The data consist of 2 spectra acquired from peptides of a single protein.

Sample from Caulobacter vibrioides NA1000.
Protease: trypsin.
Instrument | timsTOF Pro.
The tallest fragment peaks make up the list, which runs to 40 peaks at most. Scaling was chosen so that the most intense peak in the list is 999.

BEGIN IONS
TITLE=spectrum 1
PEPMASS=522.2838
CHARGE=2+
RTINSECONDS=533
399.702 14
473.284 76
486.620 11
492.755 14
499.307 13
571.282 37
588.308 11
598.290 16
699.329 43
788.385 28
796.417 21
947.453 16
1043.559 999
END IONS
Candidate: VRAEDQVAR (confidence 99%)
Annotation:
399.702	b7²⁺
473.284	y4
571.282	b5
588.308	y5
699.329	b6
788.385	y7
1043.559	precursor

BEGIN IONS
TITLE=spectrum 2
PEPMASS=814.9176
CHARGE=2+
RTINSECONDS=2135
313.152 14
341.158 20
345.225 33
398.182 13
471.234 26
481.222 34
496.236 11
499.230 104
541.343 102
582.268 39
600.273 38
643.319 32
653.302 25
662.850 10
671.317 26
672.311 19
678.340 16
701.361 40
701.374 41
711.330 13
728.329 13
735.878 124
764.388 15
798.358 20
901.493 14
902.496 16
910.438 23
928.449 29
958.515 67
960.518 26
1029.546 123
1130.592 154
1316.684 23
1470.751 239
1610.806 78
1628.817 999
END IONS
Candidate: TGPGWTAGSLC[Carbamidomethyl]PVVAR (confidence 99%)
Annotation:
313.152	b4
341.158	int. PGW
345.225	y3
398.182	int. GPGW
471.234	a5
481.222	b5-H2O
499.230	b5
541.343	y5
582.268	b6-H2O
600.273	b6
643.319	a7
653.302	b7-H2O
671.317	b7
678.340	y13-H2O²⁺
701.374	y6
728.329	b8
735.878	y14²⁺
764.388	y15²⁺
901.493	y8
902.496	y8 iso1
910.438	b10-H2O
928.449	b10
958.515	y9
1029.546	y10
1130.592	y11
1316.684	y12
1470.751	y14
1628.817	precursor

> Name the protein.
Outer membrane pilus secretion channel CpaC (cpaC, A0A0H3CC36).

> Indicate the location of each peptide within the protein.
VRAEDQVAR (68-76), TGPGWTAGSLCPVVAR (294-309).

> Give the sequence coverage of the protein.
The peptides cover 25 of the 560 residues, i.e. 4%.